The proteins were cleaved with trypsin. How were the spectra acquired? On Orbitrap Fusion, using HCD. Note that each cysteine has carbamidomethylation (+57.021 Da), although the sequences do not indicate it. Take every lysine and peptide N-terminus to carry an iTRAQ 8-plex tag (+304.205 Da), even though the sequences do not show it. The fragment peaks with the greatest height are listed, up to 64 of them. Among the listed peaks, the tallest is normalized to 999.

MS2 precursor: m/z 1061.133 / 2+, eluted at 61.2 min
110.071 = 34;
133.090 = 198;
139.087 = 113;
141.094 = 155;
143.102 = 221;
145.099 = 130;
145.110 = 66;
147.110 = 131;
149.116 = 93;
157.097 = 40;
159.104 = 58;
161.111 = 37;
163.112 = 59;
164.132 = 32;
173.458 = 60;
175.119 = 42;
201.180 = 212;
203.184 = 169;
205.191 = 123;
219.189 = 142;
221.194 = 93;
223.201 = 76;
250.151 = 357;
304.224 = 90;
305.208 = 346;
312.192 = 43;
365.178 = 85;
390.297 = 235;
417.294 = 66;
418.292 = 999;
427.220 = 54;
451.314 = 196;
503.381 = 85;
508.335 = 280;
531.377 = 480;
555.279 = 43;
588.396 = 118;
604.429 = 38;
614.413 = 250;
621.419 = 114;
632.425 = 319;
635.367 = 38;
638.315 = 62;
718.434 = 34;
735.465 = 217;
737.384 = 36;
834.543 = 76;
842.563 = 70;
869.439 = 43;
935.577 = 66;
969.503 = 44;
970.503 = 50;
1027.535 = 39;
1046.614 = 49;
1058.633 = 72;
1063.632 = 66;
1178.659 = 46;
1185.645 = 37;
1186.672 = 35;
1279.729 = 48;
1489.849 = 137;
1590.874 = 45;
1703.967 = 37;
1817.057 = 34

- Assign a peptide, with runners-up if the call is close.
  ILTPLTDQTVNLGK
Confidence: confident

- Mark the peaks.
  [(451.314, "y1"), (508.335, "y2"), (621.419, "y3"), (735.465, "y4"), (935.577, "y6"), (1063.632, "y7"), (1178.659, "y8"), (1489.849, "y11"), (1590.874, "y12"), (1703.967, "y13"), (418.292, "b1"), (531.377, "b2"), (632.425, "b3"), (842.563, "b5"), (1058.633, "b7"), (718.434, "y4-NH3"), (1046.614, "y7-NH3"), (614.413, "b3-H2O"), (390.297, "a1"), (503.381, "a2"), (604.429, "a3"), (312.192, "internal-LTP")]

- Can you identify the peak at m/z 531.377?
  m/z 531.377, ion b2, the first 2 residues (IL), charge 1+.